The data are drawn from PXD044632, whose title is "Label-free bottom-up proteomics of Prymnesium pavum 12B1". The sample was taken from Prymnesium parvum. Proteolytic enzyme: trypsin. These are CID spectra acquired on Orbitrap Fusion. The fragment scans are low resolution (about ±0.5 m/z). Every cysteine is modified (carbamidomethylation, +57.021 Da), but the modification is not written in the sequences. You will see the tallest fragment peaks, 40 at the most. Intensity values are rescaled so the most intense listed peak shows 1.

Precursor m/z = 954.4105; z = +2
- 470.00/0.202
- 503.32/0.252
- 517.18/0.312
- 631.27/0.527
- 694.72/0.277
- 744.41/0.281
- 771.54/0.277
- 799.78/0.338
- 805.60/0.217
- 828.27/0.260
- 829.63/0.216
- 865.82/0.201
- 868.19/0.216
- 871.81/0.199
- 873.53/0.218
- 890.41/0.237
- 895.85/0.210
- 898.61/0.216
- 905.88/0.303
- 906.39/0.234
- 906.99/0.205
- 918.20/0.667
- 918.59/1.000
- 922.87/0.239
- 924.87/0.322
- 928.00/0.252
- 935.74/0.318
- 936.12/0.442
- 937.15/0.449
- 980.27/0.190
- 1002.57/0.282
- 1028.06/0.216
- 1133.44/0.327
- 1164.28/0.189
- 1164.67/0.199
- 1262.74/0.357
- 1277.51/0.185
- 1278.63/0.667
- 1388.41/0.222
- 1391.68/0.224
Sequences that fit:
  TGEGGDEEMEELGAVQEK: 90%
Modifications: none; Molecular formula: C76H122N20O35S; Monoisotopic mass: 1906.8102 Da; Explained intensity: 28%; Cleavages seen: 8 of 17; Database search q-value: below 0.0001; Taxon: Prymnesium parvum; Measured neutral mass: 1906.806 Da
Peak assignments:
- 470.00/0.202 "?"
- 503.32/0.252 "y(4)"
- 517.18/0.312 "b(6)"
- 631.27/0.527 "y(6)"
- 694.72/0.277 "?"
- 744.41/0.281 "y(7)"
- 771.54/0.277 "?"
- 799.78/0.338 "?"
- 805.60/0.217 "?"
- 828.27/0.260 "?"
- 829.63/0.216 "?"
- 865.82/0.201 "?"
- 868.19/0.216 "?"
- 871.81/0.199 "?"
- 873.53/0.218 "y(8)"
- 890.41/0.237 "?"
- 895.85/0.210 "?"
- 898.61/0.216 "?"
- 905.88/0.303 "?"
- 906.39/0.234 "b(9)"
- 906.99/0.205 "?"
- 918.20/0.667 "?"
- 918.59/1.000 "?"
- 922.87/0.239 "?"
- 924.87/0.322 "?"
- 928.00/0.252 "?"
- 935.74/0.318 "?"
- 936.12/0.442 "?"
- 937.15/0.449 "?"
- 980.27/0.190 "?"
- 1002.57/0.282 "y(9)"
- 1028.06/0.216 "?"
- 1133.44/0.327 "y(10)"
- 1164.28/0.189 "b(11)"
- 1164.67/0.199 "?"
- 1262.74/0.357 "y(11)"
- 1277.51/0.185 "b(12)"
- 1278.63/0.667 "?"
- 1388.41/0.222 "?"
- 1391.68/0.224 "y(12)"